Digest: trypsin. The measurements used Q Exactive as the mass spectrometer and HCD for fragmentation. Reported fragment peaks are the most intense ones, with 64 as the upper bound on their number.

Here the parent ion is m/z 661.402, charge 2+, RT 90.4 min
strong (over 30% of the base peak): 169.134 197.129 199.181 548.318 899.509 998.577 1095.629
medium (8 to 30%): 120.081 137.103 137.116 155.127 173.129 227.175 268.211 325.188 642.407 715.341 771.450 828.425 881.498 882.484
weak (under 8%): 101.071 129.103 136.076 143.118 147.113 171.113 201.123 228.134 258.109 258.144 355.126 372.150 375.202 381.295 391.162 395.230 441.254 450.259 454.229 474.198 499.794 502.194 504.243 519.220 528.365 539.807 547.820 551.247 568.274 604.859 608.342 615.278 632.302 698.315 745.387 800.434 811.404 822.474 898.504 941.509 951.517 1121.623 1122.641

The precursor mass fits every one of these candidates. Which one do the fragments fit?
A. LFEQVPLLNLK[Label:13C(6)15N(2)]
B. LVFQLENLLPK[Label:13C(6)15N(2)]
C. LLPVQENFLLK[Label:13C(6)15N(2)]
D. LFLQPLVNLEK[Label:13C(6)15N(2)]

The peptide is LLPVQENFLLK[Label:13C(6)15N(2)] (C). Tally of matched b and y ions: 3 for A, 2 for B, 15 for C and 2 for D.

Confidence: confident, 99%
Annotation:
  155.127 y(1)
  268.211 y(2)
  381.295 y(3)
  528.365 y(4)
  642.407 y(5)
  771.450 y(6)
  899.509 y(7)
  450.259 y(7)++
  998.577 y(8)
  499.794 y(8)++
  1095.629 y(9)
  548.318 y(9)++
  604.859 y(10)++
  227.175 b(2)
  941.509 b(8)
  137.116 y(1)-H2O
  881.498 y(7)-H2O
  882.484 y(7)-NH3
  441.254 y(7)-H2O++
  539.807 y(9)-NH3++
  199.181 a(2)
  169.134 internal PV-CO
  197.129 internal PV
  228.134 internal VQ
  258.109 internal QE
  325.188 internal PVQ
  372.150 internal QEN
  375.202 internal NFL
  391.162 internal ENF
  454.229 internal PVQE
  504.243 internal ENFL
  519.220 internal QENF
  568.274 internal PVQEN
  715.341 internal PVQENF
  101.071 Imm-Q
  120.081 Imm-F